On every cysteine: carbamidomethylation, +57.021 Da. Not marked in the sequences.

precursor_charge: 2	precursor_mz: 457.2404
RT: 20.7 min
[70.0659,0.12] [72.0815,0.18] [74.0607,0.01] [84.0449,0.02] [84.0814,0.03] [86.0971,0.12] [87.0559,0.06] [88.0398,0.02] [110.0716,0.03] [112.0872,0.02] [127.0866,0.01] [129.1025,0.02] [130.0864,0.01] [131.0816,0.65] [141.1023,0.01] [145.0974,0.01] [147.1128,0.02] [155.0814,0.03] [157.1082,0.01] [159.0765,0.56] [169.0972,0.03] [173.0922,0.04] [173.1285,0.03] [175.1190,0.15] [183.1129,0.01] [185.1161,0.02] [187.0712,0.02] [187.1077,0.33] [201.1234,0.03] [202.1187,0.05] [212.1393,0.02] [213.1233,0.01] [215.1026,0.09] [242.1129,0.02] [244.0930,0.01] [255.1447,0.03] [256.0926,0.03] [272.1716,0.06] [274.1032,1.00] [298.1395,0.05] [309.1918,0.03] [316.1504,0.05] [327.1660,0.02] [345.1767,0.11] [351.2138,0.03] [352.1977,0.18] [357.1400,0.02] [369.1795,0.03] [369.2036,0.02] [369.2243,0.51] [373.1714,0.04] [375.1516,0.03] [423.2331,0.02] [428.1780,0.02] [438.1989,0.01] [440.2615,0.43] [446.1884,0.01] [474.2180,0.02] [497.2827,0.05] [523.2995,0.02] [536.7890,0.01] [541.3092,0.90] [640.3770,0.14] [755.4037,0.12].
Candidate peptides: {"SADVTAPPR": "99%"}
Modifications: none; Intensity explained: 90%; Backbone bonds with an ion: 7 of 8; From protein: Fatty acid synthase (FASN, A0A671VFH0); Residues: 410-418; Taxon: Sparus aurata; Neutral mass: 912.466 Da; Order taken from the database: S1-A2
Marked peaks:
imm. P	70.0659
imm. V	72.0815
imm. T	74.0607
imm. D	88.0398
imm. R-NH3	112.0872
a2	131.0816
int. AP-CO	141.1023
int. TA-CO	145.0974
int. TA-H2O	155.0814
y1-H2O	157.1082
b2	159.0765
int. AP	169.0972
int. TA	173.0922
int. VT-CO	173.1285
y1	175.1190
int. VT-H2O	183.1129
int. AD	187.0712
int. DV-CO	187.1077
int. VT	201.1234
int. DV	215.1026
y2-NH3	255.1447
b3-H2O	256.0926
y2	272.1716
b3	274.1032
int. DVT-H2O	298.1395
int. DVT	316.1504
a4	345.1767
y3-H2O	351.2138
y3-NH3	352.1977
y7-H2O(2+)	369.2036
y3	369.2243
b4	373.1714
y4-NH3	423.2331
y4	440.2615
b5	474.2180
y5-H2O	523.2995
y5	541.3092
y6	640.3770
y7	755.4037

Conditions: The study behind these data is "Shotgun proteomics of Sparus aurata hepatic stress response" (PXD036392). Organism: Sparus aurata. Peptides were produced with trypsin as the protease. Data were collected on Q Exactive.